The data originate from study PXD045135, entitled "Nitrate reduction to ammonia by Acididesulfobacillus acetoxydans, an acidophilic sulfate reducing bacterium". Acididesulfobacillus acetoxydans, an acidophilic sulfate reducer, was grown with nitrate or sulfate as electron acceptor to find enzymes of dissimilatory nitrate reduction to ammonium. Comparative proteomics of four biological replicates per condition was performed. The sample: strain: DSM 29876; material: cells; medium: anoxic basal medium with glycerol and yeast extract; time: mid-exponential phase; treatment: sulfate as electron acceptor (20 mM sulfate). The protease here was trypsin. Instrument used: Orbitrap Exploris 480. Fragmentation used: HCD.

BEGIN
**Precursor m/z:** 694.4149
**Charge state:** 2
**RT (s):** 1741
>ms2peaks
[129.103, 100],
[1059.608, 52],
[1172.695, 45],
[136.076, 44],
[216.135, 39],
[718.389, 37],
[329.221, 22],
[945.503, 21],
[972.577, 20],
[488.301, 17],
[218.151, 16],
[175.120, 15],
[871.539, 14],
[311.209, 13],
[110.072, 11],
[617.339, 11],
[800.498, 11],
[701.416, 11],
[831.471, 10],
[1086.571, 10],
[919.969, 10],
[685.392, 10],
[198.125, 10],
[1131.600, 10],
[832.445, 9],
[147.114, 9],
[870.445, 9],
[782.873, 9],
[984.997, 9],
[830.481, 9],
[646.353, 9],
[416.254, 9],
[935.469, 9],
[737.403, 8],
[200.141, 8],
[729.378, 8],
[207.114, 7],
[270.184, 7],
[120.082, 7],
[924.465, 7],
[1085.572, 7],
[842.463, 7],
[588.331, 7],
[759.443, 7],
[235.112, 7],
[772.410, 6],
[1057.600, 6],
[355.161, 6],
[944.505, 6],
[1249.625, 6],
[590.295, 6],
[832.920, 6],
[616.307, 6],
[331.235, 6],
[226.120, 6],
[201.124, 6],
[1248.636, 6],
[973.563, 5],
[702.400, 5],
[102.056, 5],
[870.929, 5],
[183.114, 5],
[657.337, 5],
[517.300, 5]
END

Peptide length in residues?
Length: 13 residues.

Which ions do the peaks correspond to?
102.06 imm(E); 129.10 y1-H2O; 147.11 y1; 198.13 b2-H2O; 200.14 y2-H2O; 201.12 y2-NH3; 216.14 b2; 218.15 y2; 311.21 b3-H2O; 329.22 b3; 331.24 y3; 416.25 b4; 517.30 b5; 588.33 b6; 701.42 y6; 800.50 y7; 871.54 y8; 944.51 b9; 972.58 y9; 1057.60 b10; 1059.61 y10; 1172.70 y11

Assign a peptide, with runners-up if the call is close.
SKLSTAVQELIAK (99%)
Probably mixed in: KLPQEFIDNYLTEGGARK (3+, m/z 693.71): 617.34 y6; 718.39 y7; 831.47 y8; 1085.57 b9; 1248.64 b10